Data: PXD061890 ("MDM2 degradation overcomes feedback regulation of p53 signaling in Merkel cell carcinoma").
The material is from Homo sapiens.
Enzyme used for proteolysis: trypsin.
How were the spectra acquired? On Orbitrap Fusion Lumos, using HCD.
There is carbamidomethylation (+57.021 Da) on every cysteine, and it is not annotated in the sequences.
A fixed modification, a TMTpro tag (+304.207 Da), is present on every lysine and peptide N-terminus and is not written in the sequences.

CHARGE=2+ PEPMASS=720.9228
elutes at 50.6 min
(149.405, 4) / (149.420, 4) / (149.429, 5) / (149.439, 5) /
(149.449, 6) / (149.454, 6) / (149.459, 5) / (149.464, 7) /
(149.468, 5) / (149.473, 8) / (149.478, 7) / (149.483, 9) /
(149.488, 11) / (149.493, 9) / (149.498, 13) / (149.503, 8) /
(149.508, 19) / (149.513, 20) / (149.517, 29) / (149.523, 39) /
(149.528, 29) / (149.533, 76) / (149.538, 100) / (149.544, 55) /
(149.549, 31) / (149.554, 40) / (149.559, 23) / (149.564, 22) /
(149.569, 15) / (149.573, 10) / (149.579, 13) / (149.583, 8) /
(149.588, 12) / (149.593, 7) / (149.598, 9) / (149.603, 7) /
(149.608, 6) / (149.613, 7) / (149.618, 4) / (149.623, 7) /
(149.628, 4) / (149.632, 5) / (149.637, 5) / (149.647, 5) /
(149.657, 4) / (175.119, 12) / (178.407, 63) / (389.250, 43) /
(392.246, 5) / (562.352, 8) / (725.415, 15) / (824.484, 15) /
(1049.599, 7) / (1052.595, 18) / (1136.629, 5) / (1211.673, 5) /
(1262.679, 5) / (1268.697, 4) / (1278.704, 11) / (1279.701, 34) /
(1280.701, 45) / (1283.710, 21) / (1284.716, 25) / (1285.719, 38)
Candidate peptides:
* SGLYVIDLTR, 0.90
Formula: C59[13C]7H110N14[15N]2O19
Backbone bonds with an ion: 6 of 9
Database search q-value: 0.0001
Protein match: SUMO-interacting motif-containing protein 1 (SIMC1, Q8NDZ2)
Position in protein: 41-50
Order not shown by the fragments: G2-L3, I6-D7, L8-T9
Peak identities:
(149.405, 4) ? / (149.420, 4) ? / (149.429, 5) ? / (149.439, 5) ? /
(149.449, 6) ? / (149.454, 6) ? / (149.459, 5) ? / (149.464, 7) ? /
(149.468, 5) ? / (149.473, 8) ? / (149.478, 7) ? / (149.483, 9) ? /
(149.488, 11) ? / (149.493, 9) ? / (149.498, 13) ? / (149.503, 8) ? /
(149.508, 19) ? / (149.513, 20) ? / (149.517, 29) ? / (149.523, 39) ? /
(149.528, 29) ? / (149.533, 76) ? / (149.538, 100) ? / (149.544, 55) ? /
(149.549, 31) ? / (149.554, 40) ? / (149.559, 23) ? / (149.564, 22) ? /
(149.569, 15) ? / (149.573, 10) ? / (149.579, 13) ? / (149.583, 8) ? /
(149.588, 12) ? / (149.593, 7) ? / (149.598, 9) ? / (149.603, 7) ? /
(149.608, 6) ? / (149.613, 7) ? / (149.618, 4) ? / (149.623, 7) ? /
(149.628, 4) ? / (149.632, 5) ? / (149.637, 5) ? / (149.647, 5) ? /
(149.657, 4) ? / (175.119, 12) y1+ / (178.407, 63) ? / (389.250, 43) y3+ /
(392.246, 5) b1+ / (562.352, 8) b3+ / (725.415, 15) b4+ / (824.484, 15) b5+ /
(1049.599, 7) y9+ / (1052.595, 18) b7+ / (1136.629, 5) ? / (1211.673, 5) ? /
(1262.679, 5) ? / (1268.697, 4) ? / (1278.704, 11) ? / (1279.701, 34) ? /
(1280.701, 45) ? / (1283.710, 21) ? / (1284.716, 25) ? / (1285.719, 38) ?